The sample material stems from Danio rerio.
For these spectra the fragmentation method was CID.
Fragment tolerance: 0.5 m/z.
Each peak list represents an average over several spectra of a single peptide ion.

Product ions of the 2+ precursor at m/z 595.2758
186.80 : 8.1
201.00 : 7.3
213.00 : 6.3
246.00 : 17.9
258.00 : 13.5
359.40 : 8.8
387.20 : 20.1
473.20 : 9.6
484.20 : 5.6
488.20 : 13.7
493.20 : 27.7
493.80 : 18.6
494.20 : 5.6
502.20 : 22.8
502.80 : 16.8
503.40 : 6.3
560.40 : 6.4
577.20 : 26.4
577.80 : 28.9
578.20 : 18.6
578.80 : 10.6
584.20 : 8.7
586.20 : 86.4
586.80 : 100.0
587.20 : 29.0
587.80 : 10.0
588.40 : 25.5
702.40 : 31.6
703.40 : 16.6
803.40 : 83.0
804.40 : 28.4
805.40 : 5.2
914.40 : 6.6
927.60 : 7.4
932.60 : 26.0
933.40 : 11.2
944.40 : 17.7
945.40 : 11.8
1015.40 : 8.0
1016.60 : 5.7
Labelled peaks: b3 258.00 | b4 387.20 | y4 473.20 | b5 488.20 | y9-H2O^2+ 493.20 | y9^2+ 502.20 | b6-H2O 584.20 | prec-H2O^2+ 586.20 | y6 702.40 | y6 isotope 703.40 | y7 803.40 | y7 isotope 804.40 | y8-H2O 914.40 | b9 944.40 | b9 isotope 945.40 | b10 1015.40 | b10 isotope 1016.60
Ranked matches: {"DAAETNDNIAR": "99%"}
Modified residues: none
Formula: C46H76N16O21
Order taken from the database: D1-A2, N6-D7, N8-I9